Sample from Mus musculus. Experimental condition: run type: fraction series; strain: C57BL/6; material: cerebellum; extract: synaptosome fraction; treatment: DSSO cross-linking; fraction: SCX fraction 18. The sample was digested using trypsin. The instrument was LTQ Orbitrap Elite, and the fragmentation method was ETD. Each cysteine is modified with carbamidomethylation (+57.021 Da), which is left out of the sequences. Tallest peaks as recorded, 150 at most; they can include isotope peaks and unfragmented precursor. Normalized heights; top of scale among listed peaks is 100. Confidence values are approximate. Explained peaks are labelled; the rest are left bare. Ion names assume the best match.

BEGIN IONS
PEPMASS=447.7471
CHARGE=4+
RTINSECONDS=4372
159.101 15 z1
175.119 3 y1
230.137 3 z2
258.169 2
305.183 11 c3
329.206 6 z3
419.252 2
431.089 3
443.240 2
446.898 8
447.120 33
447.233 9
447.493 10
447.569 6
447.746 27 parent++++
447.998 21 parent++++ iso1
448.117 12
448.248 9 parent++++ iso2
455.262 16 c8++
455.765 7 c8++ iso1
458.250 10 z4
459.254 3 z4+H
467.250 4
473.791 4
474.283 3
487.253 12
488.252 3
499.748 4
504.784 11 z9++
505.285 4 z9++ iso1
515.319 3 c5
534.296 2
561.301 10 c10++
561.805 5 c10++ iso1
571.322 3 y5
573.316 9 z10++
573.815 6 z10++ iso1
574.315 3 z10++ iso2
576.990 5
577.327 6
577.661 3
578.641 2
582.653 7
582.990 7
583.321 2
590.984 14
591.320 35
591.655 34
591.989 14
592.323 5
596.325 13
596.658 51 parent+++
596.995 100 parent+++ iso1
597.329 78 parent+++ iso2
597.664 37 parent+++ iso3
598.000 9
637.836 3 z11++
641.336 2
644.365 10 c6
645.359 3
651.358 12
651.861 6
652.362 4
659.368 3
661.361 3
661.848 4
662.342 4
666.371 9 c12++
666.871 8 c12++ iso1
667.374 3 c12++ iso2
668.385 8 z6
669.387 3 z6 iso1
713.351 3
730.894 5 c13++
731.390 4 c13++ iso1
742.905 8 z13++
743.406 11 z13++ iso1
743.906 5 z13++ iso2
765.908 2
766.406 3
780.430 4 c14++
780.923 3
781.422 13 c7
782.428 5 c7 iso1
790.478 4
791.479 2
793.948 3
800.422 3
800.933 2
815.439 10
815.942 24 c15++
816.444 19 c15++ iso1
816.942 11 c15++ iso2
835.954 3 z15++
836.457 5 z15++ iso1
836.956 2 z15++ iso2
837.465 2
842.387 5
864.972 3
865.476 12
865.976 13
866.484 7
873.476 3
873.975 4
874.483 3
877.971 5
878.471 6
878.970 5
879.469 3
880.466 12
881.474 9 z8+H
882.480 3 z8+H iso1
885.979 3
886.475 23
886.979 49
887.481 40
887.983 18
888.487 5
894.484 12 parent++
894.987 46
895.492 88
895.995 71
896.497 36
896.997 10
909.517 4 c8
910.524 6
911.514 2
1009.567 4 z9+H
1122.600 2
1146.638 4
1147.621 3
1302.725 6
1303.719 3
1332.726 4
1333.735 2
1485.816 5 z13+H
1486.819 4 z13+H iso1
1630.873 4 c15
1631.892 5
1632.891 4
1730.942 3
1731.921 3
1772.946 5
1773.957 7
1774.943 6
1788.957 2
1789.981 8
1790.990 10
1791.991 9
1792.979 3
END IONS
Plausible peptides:
- TSVLPEHKDPLPEVAR | 99%
Molecular formula: C79H130N22O25; Calculated mass: 1786.9577 Da; Intensity explained: 42%; Backbone bonds with an ion: 11 of 15; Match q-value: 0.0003; Protein match: phosphatidylinositol-3,4-bisphosphate 4-phosphatase (Inpp4b, E9PVM3)